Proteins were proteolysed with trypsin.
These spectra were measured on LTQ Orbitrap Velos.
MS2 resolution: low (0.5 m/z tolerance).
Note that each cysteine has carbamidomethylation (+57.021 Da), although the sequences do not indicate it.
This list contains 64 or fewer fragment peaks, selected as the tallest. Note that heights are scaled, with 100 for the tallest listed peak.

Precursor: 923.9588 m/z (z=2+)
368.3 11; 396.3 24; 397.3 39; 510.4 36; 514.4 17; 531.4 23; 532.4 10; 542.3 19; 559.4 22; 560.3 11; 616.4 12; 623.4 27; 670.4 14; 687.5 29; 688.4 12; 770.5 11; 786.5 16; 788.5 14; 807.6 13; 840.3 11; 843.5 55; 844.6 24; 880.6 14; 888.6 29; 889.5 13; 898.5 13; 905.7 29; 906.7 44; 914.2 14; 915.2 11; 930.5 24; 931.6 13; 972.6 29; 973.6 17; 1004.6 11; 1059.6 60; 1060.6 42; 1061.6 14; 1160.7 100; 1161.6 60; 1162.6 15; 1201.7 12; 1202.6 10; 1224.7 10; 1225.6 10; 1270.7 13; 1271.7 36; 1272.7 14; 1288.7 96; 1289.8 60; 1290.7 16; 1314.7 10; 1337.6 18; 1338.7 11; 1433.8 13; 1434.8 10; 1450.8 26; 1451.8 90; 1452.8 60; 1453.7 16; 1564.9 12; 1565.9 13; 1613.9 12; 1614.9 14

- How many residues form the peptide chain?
  Its length is 16 residues.

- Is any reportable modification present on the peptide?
  No, none to report.

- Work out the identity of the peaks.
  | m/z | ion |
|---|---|
| 397.3 | y3 |
| 510.4 | y4 |
| 623.4 | y5 |
| 786.5 | y6 |
| 843.5 | y7 |
| 972.6 | y8 |
| 1059.6 | y9 |
| 1160.7 | y10 |
| 1288.7 | y11 |
| 1451.8 | y12 |
| 1564.9 | y13 |
| 840.3 | y14++ |
| 888.6 | y15++ |
| 396.3 | b4 |
| 559.4 | b5 |
| 687.5 | b6 |
| 788.5 | b7 |
| 1004.6 | b9 |
| 1224.7 | b11 |
| 1337.6 | b12 |
| 1450.8 | b13 |
| 1613.9 | b14 |
| 1270.7 | y11-H2O |
| 1271.7 | y11-NH3 |
| 542.3 | b5-NH3 |
| 670.4 | b6-NH3 |
| 770.5 | b7-H2O |
| 368.3 | a4 |
| 531.4 | a5 |
| 1433.8 | b13-NH3 or y12-H2O |
| 560.3 | b5 13C |
| 688.4 | b6 13C |
| 844.6 | y7 13C |
| 973.6 | y8 13C |
| 1060.6 | y9 13C |
| 1161.6 | y10 13C |
| 1272.7 | y11-NH3 13C |
| 1289.8 | y11 13C |
| 1338.7 | b12 13C |
| 1452.8 | y12 13C |
| 1565.9 | y13 13C |
| 1614.9 | b14 13C |

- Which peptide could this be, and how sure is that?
  APNLYQTSEGYLLYSK
Match confidence: 0.99

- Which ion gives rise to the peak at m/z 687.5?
  m/z 687.5 represents b6, namely the first 6 residues (APNLYQ), charge 1+.

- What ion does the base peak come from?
  m/z 1160.7 is assigned as y10, that is, the last 10 residues (TSEGYLLYSK), charge 1+.

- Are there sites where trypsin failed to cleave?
  Missed sites: 0.